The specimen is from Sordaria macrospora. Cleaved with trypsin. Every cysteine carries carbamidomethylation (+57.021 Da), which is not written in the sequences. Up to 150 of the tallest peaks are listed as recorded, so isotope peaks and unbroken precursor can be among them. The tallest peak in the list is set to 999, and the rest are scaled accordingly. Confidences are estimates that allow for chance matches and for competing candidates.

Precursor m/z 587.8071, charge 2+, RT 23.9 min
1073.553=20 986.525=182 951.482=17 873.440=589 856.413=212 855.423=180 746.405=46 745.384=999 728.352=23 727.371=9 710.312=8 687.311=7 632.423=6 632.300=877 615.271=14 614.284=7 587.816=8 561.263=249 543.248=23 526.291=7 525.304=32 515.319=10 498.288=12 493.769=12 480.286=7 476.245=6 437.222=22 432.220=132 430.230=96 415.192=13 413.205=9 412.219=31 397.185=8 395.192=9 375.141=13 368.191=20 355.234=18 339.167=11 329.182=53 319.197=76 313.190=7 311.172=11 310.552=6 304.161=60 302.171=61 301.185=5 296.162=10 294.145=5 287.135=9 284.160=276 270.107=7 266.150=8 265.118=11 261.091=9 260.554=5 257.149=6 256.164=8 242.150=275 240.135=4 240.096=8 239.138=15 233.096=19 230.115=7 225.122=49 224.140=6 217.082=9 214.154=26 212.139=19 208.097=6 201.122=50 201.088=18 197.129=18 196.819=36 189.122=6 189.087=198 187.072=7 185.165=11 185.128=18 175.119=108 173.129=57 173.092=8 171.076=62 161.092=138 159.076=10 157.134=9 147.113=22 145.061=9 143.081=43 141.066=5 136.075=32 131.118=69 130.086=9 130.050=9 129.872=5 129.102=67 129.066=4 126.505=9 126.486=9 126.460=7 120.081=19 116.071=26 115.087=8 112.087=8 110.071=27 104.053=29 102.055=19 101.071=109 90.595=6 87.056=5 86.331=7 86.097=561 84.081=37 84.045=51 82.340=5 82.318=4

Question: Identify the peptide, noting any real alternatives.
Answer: {"TSLQLAEQER": 0.99}

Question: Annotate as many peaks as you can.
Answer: 84.045 is immonium E-H2O, 86.097 is immonium L/I, 101.071 is immonium Q, 102.055 is immonium E, 112.087 is immonium R-NH3, 157.134 is internal LA-CO, 161.092 is a2, 171.076 is b2-H2O, 173.092 is internal AE-CO, 173.129 is internal SL-CO, 175.119 is y1, 185.128 is internal LA, 189.087 is b2, 201.088 is internal AE, 201.122 is internal SL, 214.154 is internal LQ-CO, 242.150 is internal LQ, 284.160 is b3-H2O, 287.135 is y2-NH3, 302.171 is b3, 304.161 is y2, 311.172 is internal SLQ-H2O, 329.182 is internal SLQ, 355.234 is internal LQL, 412.219 is b4-H2O, 413.205 is b4-NH3, 415.192 is y3-NH3, 430.230 is b4, 432.220 is y3, 437.222 is y7++, 493.769 is y8++, 525.304 is b5-H2O, 526.291 is b5-NH3, 543.248 is y4-H2O, 561.263 is y4, 614.284 is y5-H2O, 615.271 is y5-NH3, 632.300 is y5, 727.371 is y6-H2O, 728.352 is y6-NH3, 745.384 is y6, 856.413 is y7-NH3, 873.440 is y7, 986.525 is y8, 1073.553 is y9